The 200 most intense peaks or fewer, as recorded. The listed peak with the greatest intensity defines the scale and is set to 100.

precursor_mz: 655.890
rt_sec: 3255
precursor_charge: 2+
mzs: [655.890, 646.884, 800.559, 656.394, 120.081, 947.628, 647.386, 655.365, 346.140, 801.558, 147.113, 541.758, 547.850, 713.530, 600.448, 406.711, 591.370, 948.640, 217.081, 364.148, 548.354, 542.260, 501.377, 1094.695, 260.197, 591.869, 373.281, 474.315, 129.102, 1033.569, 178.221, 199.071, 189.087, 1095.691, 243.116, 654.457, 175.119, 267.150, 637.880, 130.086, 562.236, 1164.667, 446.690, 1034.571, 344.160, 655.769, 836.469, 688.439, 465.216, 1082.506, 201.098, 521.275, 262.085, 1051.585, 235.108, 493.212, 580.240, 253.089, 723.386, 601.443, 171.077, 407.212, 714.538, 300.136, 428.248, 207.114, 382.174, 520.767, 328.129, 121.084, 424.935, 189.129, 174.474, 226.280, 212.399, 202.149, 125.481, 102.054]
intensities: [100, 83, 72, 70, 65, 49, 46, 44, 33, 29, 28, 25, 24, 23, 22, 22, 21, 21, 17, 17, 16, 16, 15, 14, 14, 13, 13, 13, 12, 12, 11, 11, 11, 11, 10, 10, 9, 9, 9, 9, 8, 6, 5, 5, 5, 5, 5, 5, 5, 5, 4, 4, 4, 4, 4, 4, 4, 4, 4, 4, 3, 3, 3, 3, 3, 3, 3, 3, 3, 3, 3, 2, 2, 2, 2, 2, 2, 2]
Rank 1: ESFFSLVKLLK (prob. 0.99)
Calculated monoisotopic mass: 1309.7646 Da | Share of listed intensity explained: 78% | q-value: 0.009
Interpreted peaks: 147.11 [y1], 260.20 [y2], 373.28 [y3], 501.38 [y4], 600.45 [y5], 713.53 [y6], 800.56 [y7], 947.63 [y8], 474.32 [y8(2+)], 1094.70 [y9], 547.85 [y9(2+)], 591.37 [y10(2+)], 217.08 [b2], 364.15 [b3], 1051.59 [b9], 1164.67 [b10], 129.10 [y1-H2O], 130.09 [y1-NH3], 199.07 [b2-H2O], 346.14 [b3-H2O], 493.21 [b4-H2O], 580.24 [b5-H2O], 1033.57 [b9-H2O], 102.05 [a1], 189.09 [a2], 646.88 [precursor-H2O(2+)], 655.89 [precursor(2+)], 207.11 [int SF-CO], 235.11 [int SF], 382.17 [int SFF], 120.08 [imm. F], 121.08 [imm. F+i], 548.35 [y9(2+)+i], 591.87 [y10(2+)+i], 647.39 [precursor-H2O(2+)+i], 656.39 [precursor(2+)+i], 714.54 [y6+i], 801.56 [y7+i], 948.64 [y8+i], 1034.57 [b9-H2O+i], 1095.69 [y9+i]

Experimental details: Recorded for this sample: run type: standard; material: synthetic tryptic peptide pool. Instrument: Orbitrap Fusion ETD, HCD. These are synthetic peptides, not a digest.